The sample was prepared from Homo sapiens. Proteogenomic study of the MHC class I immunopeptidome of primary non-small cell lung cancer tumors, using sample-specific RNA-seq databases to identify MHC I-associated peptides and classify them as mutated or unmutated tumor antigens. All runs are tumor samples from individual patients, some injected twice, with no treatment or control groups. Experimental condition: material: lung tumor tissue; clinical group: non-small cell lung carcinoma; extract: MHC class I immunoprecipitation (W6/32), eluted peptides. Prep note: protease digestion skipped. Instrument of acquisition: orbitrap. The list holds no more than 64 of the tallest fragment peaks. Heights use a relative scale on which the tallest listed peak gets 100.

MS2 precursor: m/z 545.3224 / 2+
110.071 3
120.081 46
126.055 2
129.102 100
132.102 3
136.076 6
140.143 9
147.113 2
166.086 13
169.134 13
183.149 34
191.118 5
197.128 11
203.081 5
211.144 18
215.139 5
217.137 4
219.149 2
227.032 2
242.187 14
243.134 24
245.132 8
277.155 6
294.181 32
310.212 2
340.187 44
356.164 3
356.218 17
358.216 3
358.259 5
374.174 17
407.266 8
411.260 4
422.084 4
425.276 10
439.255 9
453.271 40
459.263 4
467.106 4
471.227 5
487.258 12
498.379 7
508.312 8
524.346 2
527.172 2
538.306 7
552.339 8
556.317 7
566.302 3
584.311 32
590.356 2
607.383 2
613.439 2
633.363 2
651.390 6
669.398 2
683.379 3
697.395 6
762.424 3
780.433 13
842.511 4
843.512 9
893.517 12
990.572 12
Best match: VPLEIMIKF
Estimated probability: 0.99
Not ruled out: n/a
Modifications: none
Formula: C53H88N10O12S
Theoretical neutral mass: 1088.6304 Da
Precursor error: -0.1 ppm
Intensity explained: 54%
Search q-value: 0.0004
Order not fixed by the main ion series: none
Assigned peaks: 166.086 [y1], 294.181 [y2], 407.266 [y3], 538.306 [y4], 651.390 [y5], 780.433 [y6], 893.517 [y7], 990.572 [y8], 197.128 [b2], 310.212 [b3], 439.255 [b4], 552.339 [b5], 683.379 [b6], 277.155 [y2-NH3], 762.424 [y6-H2O], 169.134 [a2], 411.260 [a4], 524.346 [a5], 340.187 [int(PLE)], 356.164 [int(EIM-H2O)], 356.218 [int(LEI)], 358.216 [int(IMI)], 374.174 [int(EIM)], 453.271 [int(PLEI)], 487.258 [int(LEIM)], 584.311 [int(PLEIM)], 697.395 [int(PLEIMI)], 120.081 [imm(F)]